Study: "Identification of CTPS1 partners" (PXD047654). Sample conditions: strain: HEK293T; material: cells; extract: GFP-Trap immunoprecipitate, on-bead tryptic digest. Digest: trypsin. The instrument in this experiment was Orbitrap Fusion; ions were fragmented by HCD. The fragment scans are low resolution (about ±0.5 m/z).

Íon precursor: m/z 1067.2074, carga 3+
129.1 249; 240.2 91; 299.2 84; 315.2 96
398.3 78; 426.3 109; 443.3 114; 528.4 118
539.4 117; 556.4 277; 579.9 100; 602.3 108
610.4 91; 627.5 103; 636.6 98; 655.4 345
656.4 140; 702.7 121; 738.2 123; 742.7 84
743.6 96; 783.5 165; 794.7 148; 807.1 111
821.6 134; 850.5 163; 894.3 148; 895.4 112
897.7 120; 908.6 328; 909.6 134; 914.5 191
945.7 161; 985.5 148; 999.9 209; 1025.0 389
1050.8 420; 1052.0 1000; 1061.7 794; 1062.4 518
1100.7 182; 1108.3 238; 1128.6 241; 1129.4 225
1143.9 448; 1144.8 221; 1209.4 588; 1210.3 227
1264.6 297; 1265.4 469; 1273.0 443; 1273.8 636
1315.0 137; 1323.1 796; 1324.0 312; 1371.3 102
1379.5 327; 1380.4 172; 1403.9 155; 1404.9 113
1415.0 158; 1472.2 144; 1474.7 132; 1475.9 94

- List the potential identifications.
  KENALVQMADANQAQLAMNHLSGQRLYGK
Confidence: 99%

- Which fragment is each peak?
  1323.1	y24²⁺
1061.7	parent-H2O³⁺
1209.4	y22²⁺
1143.9	y21²⁺
1273.0	y23²⁺
1050.8	y19²⁺
1025.0	y28³⁺
655.4	b6
908.6	y8
1379.5	y25²⁺
556.4	b5
1108.3	y20²⁺
999.9	b27³⁺
914.5	b8
1100.7	b10
783.5	b7
1415.0	y26²⁺
1403.9	y12
894.3	y16²⁺
794.7	y14²⁺
985.5	b9
1472.2	y27²⁺
656.4	b6+i
821.6	y7
909.6	y8+i
1474.7	y13
738.2	y13²⁺
702.7	y12²⁺
528.4	a5
539.4	b5-NH3
443.3	b4
1404.9	y12+i
807.1	b15²⁺
426.3	b4-NH3
627.5	a6
579.9	y10²⁺
636.6	y5
1475.9	y13+i
240.2	b2-H2O